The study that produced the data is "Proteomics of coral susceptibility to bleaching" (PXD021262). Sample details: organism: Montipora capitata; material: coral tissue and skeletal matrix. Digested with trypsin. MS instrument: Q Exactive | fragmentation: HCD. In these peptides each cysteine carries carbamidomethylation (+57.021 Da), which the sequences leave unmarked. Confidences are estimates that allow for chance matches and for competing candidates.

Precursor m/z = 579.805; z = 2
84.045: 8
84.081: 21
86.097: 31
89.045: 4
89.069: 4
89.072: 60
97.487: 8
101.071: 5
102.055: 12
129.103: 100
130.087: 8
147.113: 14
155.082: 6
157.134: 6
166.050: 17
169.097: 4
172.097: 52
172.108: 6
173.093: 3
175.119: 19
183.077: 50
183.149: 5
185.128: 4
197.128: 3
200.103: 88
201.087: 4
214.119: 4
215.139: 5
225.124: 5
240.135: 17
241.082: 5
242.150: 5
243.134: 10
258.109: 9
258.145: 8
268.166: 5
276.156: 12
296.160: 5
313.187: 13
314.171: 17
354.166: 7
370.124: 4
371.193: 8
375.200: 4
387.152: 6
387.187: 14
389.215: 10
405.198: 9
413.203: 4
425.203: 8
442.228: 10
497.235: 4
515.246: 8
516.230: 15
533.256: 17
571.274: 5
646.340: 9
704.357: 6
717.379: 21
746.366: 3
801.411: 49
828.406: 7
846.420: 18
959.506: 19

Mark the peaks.
m/z 84.045: immonium E-H2O
m/z 84.081: immonium K-NH3
m/z 86.097: immonium L/I
m/z 101.071: immonium Q
m/z 102.055: immonium E
m/z 129.103: y1-H2O
m/z 130.087: y1-NH3
m/z 147.113: y1
m/z 157.134: int(AI-CO)
m/z 172.108: a2
m/z 173.093: int(EA-CO)
m/z 183.077: b2-NH3
m/z 185.128: int(AI)
m/z 200.103: b2
m/z 201.087: int(EA)
m/z 215.139: int(LE-CO)
m/z 225.124: int(LE-H2O)
m/z 242.150: int(QL)
m/z 243.134: int(LE)
m/z 258.109: int(EQ)
m/z 258.145: y2-H2O
m/z 276.156: y2
m/z 296.160: b3-NH3
m/z 313.187: b3
m/z 314.171: int(LEA)
m/z 371.193: int(QLE)
m/z 387.152: int(EQE)
m/z 387.187: y3-NH3
m/z 425.203: b4-NH3
m/z 442.228: b4
m/z 515.246: y4-H2O
m/z 516.230: y4-NH3
m/z 533.256: y4
m/z 646.340: y5
m/z 717.379: y6
m/z 828.406: y7-H2O
m/z 846.420: y7
m/z 959.506: y8

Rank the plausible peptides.
AQLEAIEQEK [fairly high]